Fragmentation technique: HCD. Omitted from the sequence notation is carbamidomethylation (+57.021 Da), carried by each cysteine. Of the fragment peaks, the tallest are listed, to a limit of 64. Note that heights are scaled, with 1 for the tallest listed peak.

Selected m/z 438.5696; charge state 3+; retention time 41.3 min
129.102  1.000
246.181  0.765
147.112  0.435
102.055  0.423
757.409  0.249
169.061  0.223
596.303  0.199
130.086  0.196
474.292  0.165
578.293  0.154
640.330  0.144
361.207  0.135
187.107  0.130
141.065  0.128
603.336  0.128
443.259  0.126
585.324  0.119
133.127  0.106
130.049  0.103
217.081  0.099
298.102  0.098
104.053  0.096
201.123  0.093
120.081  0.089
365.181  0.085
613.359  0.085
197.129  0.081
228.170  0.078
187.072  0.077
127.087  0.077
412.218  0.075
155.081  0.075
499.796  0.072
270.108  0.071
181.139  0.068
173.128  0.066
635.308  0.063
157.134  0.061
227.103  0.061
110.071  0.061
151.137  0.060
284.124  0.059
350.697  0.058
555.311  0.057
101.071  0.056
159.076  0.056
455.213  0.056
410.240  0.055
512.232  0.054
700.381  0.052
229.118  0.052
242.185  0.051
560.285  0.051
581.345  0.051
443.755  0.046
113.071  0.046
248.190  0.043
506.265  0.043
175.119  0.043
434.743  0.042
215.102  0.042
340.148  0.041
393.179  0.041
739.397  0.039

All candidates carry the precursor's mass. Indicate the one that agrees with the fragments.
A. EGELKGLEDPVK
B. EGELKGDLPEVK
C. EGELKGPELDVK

Candidate C, EGELKGPELDVK.

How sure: confident
Peak identities:
| m/z | ion |
|---|---|
| 102.055 | a1 |
| 127.087 | int(GP-28) |
| 129.102 | y1-18 |
| 130.086 | y1-17 |
| 147.112 | y1 |
| 155.081 | int(GP) |
| 159.076 | a2 |
| 169.061 | b2-18 |
| 187.072 | b2 |
| 187.107 | int(DV-28) |
| 201.123 | int(LD-28) |
| 215.102 | int(DV) |
| 227.103 | int(PE) |
| 228.170 | y2-18 |
| 229.118 | int(LD) |
| 242.185 | int(LK) |
| 246.181 | y2 |
| 284.124 | int(GPE) |
| 298.102 | b3-18 |
| 350.697 | y6^2+ |
| 361.207 | y3 |
| 412.218 | int(KGPE) |
| 434.743 | y8-17^2+ |
| 443.259 | y8^2+ |
| 455.213 | int(PELD) |
| 474.292 | y4 |
| 499.796 | y9^2+ |
| 555.311 | y10-18^2+ |
| 585.324 | y5-18 |
| 596.303 | b6-18 |
| 603.336 | y5 |
| 700.381 | y6 |
| 739.397 | y7-18 |
| 757.409 | y7 |